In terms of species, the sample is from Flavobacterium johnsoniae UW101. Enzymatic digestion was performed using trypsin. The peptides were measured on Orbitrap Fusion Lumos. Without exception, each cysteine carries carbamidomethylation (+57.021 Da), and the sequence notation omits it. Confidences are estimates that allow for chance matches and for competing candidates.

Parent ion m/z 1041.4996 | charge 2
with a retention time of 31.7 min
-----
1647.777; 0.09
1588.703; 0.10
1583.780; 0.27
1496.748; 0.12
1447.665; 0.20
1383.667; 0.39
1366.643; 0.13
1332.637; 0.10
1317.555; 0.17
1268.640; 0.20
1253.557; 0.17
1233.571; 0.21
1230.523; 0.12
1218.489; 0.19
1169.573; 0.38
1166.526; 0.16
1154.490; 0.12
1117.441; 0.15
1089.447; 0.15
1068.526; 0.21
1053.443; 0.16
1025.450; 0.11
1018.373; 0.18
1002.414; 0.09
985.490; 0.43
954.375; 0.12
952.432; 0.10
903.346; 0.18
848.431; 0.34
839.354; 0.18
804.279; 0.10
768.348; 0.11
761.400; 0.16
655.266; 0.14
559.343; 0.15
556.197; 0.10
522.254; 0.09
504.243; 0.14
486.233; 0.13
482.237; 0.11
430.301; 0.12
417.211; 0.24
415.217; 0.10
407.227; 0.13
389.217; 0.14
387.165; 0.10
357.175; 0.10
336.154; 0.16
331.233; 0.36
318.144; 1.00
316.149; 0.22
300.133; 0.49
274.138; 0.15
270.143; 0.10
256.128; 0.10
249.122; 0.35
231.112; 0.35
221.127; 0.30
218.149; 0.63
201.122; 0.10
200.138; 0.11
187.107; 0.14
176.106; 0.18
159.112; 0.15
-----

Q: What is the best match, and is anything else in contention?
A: FTSVSIDVTM(+15.99)HSSDEVIAK
Posterior probability: 0.99
Lower-ranked matches: none

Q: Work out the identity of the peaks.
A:
218.15 y2+
331.23 y3+
430.30 y4+
559.34 y5+
761.40 y7+
848.43 y8+
985.49 y9+
1233.57 y11+
1332.64 y12+
1447.67 y13+
1647.78 y15+
249.12 b2+
336.15 b3+
522.25 b5+
200.14 y2-H2O+
201.12 y2-NH3+
1068.53 y10-CH4SO+
1169.57 y11-CH4SO+
1268.64 y12-CH4SO+
1383.67 y13-CH4SO+
1496.75 y14-CH4SO+
1583.78 y15-CH4SO+
231.11 b2-H2O+
318.14 b3-H2O+
417.21 b4-H2O+
504.24 b5-H2O+
1588.70 b15-CH4SO+
221.13 a2+
159.11 internal-SV-CO
187.11 internal-SV
256.13 internal-SVS-H2O
274.14 internal-SVS
316.15 internal-SID
415.22 internal-VSID

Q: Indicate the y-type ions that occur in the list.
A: y2, y3, y4, y5, y7, y8, y9, y11, y12, y13 and y15.